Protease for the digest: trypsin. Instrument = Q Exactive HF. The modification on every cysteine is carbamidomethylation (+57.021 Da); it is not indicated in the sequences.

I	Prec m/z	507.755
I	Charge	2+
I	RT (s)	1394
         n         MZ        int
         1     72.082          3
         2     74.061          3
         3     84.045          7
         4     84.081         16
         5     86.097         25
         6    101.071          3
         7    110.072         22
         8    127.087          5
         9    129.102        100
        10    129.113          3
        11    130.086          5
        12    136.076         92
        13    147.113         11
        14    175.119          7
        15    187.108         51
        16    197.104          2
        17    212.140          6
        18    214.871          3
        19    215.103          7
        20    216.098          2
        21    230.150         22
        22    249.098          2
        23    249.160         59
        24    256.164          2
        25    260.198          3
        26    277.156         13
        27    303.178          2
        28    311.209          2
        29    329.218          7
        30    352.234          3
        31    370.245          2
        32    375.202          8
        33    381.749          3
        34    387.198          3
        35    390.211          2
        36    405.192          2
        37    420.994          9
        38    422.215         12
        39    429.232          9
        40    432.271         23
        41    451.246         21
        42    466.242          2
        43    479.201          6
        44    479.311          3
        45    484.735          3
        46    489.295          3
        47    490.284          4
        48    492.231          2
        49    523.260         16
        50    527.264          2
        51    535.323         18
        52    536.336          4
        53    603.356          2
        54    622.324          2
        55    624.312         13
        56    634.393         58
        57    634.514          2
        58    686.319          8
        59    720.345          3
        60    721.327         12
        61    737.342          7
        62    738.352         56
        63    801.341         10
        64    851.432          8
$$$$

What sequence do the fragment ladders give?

Converting the precursor at m/z 507.755 (2+) to neutral mass gives 1013.495 Da.

For the y series, read from the C-terminus and start from water plus a proton (19.018):
y1 175.119: +156.101 = R
y2 303.178: +128.059 = Q
y3 466.242: +163.064 = Y
y4 523.260: +57.018 = G
y5 624.312: +101.052 = T
y6 738.352: +114.040 = N
y7 851.432: +113.080 = L/I
Last y -> MH+ (whole peptide): 163.07 = Y

Matched to YLNTGYQR, 1013.493 Da calc. Caveat: nothing in these steps tells L from I.

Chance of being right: 0.99
What each peak is: 74.06 [imm(T)], 84.05 [imm(Q-NH3)], 86.10 [imm(L/I)], 101.07 [imm(Q)], 129.11 [imm(R)], 136.08 [imm(Y)], 175.12 [y1], 249.16 [a2], 277.16 [b2], 303.18 [y2], 466.24 [y3], 523.26 [y4], 624.31 [y5], 720.35 [y6-H2O], 721.33 [y6-NH3], 738.35 [y6], 851.43 [y7]